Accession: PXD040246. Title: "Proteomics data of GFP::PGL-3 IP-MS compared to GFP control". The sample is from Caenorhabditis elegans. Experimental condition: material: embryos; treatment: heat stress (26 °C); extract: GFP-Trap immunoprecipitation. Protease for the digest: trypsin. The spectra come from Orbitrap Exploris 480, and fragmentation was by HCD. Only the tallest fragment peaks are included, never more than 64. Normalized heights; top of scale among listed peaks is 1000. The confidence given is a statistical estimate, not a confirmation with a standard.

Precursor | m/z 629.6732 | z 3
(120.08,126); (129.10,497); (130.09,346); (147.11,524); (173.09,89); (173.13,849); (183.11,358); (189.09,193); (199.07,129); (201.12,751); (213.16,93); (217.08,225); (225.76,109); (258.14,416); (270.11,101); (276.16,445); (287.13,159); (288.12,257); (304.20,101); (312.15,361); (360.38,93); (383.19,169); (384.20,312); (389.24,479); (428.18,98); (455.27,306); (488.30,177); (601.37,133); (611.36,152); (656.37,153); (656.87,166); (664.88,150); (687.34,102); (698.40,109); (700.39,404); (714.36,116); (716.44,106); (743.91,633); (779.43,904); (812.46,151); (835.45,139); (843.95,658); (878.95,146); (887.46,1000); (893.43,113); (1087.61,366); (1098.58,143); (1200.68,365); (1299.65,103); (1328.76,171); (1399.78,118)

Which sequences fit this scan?
LSEASAQLNEKDLVIEK (high, 99%)

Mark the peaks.
m/z 147.11: y1
m/z 276.16: y2
m/z 389.24: y3
m/z 488.30: y4
m/z 1087.61: y9
m/z 1200.68: y10
m/z 1328.76: y11
m/z 664.88: y11^2
m/z 1399.78: y12
m/z 700.39: y12^2
m/z 743.91: y13^2
m/z 779.43: y14^2
m/z 843.95: y15^2
m/z 887.46: y16^2
m/z 201.12: b2
m/z 687.34: b7
m/z 129.10: y1-H2O
m/z 130.09: y1-NH3
m/z 258.14: y2-H2O
m/z 698.40: y6-H2O
m/z 656.37: y11-NH3^2
m/z 835.45: y15-NH3^2
m/z 878.95: y16-NH3^2
m/z 183.11: b2-H2O
m/z 312.15: b3-H2O
m/z 383.19: b4-H2O
m/z 173.13: a2
m/z 189.09: internal-SE-CO
m/z 199.07: internal-SE-H2O
m/z 213.16: internal-LV
m/z 217.08: internal-SE
m/z 287.13: internal-SAQ
m/z 288.12: internal-SEA
m/z 656.87: y11-NH3^2+i